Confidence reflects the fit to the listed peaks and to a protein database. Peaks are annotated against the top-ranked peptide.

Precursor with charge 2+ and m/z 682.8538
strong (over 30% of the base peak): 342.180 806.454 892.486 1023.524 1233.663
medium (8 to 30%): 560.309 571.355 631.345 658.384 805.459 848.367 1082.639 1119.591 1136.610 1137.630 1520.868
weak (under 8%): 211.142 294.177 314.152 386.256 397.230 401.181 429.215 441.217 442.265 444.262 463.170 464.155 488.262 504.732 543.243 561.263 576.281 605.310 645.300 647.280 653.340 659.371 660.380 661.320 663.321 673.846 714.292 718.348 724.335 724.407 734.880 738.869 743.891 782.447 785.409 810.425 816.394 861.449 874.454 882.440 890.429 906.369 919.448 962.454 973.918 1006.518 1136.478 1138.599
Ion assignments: 571.355 y5, 658.384 y6 +S, 805.459 y7 +F, 892.486 y8 +S, 1023.524 y9 +M, 1136.610 y10 +L, 1233.663 y11 +P, 342.180 b3 +MPL, 1119.591 y10-NH3, 673.846 precursor-H2O 2+, 211.142 internal PL, 429.215 internal PLMS, 576.281 internal PLMSF
Candidate: MPLMSFSPVSLR [secure]
Theoretical neutral mass: 1363.6992 Da; Precursor mass error: -4.5 ppm; Share of listed intensity explained: 54%; Backbone bonds with an ion: 7 of 11; Protein match: Predicted gene, 61592 (Gm61592, A0ABA7IW14); Protein positions: 435-446; Protein's organism: Mus musculus; Order not shown by the fragments: P8-R12

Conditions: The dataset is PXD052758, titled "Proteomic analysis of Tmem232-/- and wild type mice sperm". The sample derives from Mus musculus. Recorded for this sample: material: sperm from caudal epididymis; time: 8 weeks old; multiplexed genotypes: Tmem232 knockout and wild type. Proteins were digested with trypsin. The spectra were recorded on timsTOF Pro. Fragments with a clear isotope pattern were recalculated as singly charged ions.